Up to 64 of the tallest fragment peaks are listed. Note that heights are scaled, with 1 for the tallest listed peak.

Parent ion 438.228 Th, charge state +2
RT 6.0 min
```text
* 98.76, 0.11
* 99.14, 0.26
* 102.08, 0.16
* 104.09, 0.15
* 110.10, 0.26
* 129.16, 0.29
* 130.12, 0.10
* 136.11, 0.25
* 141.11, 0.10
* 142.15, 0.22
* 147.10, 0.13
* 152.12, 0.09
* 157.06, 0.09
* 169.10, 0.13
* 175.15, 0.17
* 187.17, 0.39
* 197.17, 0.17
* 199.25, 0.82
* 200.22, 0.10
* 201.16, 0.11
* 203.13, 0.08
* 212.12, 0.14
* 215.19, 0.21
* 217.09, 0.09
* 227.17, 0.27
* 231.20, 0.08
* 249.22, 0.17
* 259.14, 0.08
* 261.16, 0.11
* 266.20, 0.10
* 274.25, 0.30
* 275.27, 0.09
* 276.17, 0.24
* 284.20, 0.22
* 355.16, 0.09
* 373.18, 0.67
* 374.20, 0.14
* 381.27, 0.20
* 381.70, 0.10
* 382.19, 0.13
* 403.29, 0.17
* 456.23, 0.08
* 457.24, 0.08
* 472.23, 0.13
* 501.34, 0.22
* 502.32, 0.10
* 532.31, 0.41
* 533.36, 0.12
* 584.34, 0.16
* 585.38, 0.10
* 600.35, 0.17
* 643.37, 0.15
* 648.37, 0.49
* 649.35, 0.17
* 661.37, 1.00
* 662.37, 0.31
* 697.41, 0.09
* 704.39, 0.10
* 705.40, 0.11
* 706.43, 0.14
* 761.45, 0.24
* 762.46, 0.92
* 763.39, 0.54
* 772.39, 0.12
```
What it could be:
1. LTEEEVR, probability 99%
Molecular formula: C36H62N10O15
Share of listed intensity explained: 37%
Backbone bonds with an ion: 6 of 6
Assignments: y1 175.15; a2 187.17; b2-H2O 197.17; b2 215.19; y2 274.25; y6²⁺ 381.70; y3 403.29; y4 532.31; y4 13C 533.36; b5-H2O 584.34; y5-H2O 643.37; y5 661.37; y5 13C 662.37; y6 762.46; y6 13C 763.39

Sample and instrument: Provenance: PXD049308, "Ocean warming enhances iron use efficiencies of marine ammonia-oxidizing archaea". The sample analysed here came from Nitrosopumilus maritimus SCM1. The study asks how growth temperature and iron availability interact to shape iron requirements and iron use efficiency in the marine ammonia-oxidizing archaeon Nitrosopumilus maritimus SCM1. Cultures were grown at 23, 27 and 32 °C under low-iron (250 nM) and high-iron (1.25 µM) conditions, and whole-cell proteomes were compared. Digestion: trypsin. Instrument for these spectra: Orbitrap Fusion. Fragment masses are of low resolution, good to about 0.5 m/z.